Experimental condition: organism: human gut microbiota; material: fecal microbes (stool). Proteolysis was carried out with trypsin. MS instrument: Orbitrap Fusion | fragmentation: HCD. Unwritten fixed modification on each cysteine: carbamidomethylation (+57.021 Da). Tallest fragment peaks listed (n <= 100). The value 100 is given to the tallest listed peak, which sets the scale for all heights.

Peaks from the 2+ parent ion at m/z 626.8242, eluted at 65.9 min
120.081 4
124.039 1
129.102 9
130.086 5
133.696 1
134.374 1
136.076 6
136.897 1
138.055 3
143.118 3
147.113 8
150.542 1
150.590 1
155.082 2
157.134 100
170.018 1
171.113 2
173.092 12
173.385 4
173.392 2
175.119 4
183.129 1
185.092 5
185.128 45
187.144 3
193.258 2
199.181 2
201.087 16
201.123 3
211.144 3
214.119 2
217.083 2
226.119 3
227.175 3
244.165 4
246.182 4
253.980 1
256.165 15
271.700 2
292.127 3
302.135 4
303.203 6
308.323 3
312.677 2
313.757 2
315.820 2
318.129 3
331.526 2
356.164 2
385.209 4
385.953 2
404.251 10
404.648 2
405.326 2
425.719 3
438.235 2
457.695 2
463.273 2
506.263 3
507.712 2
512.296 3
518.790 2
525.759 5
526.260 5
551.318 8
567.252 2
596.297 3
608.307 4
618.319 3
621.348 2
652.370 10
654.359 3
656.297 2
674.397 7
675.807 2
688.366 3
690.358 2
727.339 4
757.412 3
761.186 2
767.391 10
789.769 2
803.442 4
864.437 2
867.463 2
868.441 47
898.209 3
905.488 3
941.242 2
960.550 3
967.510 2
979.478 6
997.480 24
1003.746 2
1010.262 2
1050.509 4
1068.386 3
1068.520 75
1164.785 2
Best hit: AIAETDTFTGVK
Reliability: confident
Alternatives: none
Chemical formula: C55H89N13O20 | Calculated monoisotopic mass: 1251.6347 Da | Precursor error: -0.7 ppm | Explained intensity: 71% | Backbone bonds with an ion: 10 of 11 | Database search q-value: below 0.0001 | Observed mass: 1251.634 Da
Ion assignments:
* 120.081 = Imm-F
* 129.102 = y1-H2O
* 130.086 = y1-NH3
* 147.113 = y1
* 157.134 = a2
* 173.092 = internal-AE-CO
* 185.128 = b2
* 201.087 = internal-AE
* 217.083 = internal-TD
* 246.182 = y2
* 256.165 = b3
* 302.135 = internal-AET
* 303.203 = y3
* 318.129 = internal-TDT
* 385.209 = b4
* 404.251 = y4
* 425.719 = y8-H2O^2
* 525.759 = y10-H2O^2
* 526.260 = y10-H2O^2+i
* 551.318 = y5
* 652.370 = y6
* 767.391 = y7
* 868.441 = y8
* 979.478 = y9-H2O
* 997.480 = y9
* 1050.509 = y10-H2O
* 1068.520 = y10